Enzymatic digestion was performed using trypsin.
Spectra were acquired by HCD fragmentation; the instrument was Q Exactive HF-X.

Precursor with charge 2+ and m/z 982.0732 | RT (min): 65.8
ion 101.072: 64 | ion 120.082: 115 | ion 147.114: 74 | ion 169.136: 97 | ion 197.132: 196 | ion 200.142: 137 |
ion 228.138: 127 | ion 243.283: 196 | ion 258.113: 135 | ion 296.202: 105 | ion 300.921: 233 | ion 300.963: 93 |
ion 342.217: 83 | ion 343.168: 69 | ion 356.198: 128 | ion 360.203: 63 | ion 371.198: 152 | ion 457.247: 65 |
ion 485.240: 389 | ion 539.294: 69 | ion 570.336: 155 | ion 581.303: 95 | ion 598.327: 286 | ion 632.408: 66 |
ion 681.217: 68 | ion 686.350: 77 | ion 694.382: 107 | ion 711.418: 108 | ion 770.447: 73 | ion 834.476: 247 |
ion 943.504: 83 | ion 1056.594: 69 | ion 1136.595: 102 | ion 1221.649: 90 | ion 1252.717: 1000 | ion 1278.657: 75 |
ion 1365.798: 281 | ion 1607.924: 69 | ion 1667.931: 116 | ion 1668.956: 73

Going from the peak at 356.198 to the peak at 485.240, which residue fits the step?
They sit 129.042 apart, and that matches glutamate (E) (residue mass 129.043).

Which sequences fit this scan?
NIQEILPVLQQVVEQGR
Est. probability: 0.99

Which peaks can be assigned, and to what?
imm Q: 101.072
internal PV-CO: 169.136
internal PV: 197.132
a2: 200.142
b2: 228.138
internal QE: 258.113
b3: 356.198
y3: 360.203
internal IQE: 371.198
a4: 457.247
b4: 485.240
a5: 570.336
b5-NH3: 581.303
b5: 598.327
b6-NH3: 694.382
b6: 711.418
y8: 943.504
y9: 1056.594
y11: 1252.717
y12: 1365.798
y14: 1607.924

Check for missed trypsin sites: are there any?
There are none.